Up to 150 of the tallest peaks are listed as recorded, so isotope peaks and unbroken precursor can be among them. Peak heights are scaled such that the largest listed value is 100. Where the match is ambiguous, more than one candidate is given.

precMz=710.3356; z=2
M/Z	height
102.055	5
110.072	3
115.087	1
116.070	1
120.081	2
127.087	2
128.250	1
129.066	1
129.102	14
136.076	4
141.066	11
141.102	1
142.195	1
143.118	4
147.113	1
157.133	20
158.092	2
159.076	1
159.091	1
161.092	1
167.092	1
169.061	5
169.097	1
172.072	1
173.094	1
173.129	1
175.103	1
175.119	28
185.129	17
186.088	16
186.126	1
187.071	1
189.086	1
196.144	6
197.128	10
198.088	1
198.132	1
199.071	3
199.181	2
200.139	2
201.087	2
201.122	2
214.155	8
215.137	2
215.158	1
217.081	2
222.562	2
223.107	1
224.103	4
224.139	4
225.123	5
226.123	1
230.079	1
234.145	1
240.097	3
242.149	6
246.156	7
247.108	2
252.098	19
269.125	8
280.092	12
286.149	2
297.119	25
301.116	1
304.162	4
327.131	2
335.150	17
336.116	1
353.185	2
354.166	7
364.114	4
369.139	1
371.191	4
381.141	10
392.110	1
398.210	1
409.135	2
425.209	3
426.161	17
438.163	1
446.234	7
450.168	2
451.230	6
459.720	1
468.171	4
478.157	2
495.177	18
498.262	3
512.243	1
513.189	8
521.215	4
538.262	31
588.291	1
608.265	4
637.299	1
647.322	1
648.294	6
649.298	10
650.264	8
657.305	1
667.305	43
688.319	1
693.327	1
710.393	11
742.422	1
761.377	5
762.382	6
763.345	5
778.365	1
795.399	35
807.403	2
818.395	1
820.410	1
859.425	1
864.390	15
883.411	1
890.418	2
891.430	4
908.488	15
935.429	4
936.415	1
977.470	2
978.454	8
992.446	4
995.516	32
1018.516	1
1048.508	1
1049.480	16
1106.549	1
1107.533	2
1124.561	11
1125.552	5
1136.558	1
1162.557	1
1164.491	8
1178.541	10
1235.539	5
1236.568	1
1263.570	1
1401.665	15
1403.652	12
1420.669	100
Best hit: ALADGGATLEADC(+57.02)R
Estimated confidence: fairly confident, 90%
Calculated mass: 1418.6460 Da
Backbone bonds with an ion: 12 of 13
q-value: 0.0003
Protein's organism: Verticillium dahliae
Annotation:
mz,ion
175.119,y1
335.150,y2
450.168,y3
521.215,y4
650.264,y5
763.345,y6
864.390,y7
935.429,y8
992.446,y9
1049.480,y10
1164.491,y11
1235.539,y12
185.129,b2
371.191,b4
158.092,y1-NH3
353.185,b4-H2O
538.262,b7-H2O
157.133,a2
186.088,int GGA
230.079,int DGG
301.116,int ADGG
102.055,imm. E

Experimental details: Species of origin: Verticillium dahliae JR2. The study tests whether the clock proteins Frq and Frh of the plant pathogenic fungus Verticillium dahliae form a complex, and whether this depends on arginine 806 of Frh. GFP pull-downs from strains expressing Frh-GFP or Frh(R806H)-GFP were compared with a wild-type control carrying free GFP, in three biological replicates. Experimental condition: strain: JR2; material: mycelium; medium: simulated xylem medium; time: 2 days; extract: GFP pull-down eluate. Digestion: trypsin. Measurements were performed with Q Exactive HF as the instrument. These are deconvoluted peaks, so an ion of higher charge, the precursor included, can appear at its 1+ m/z.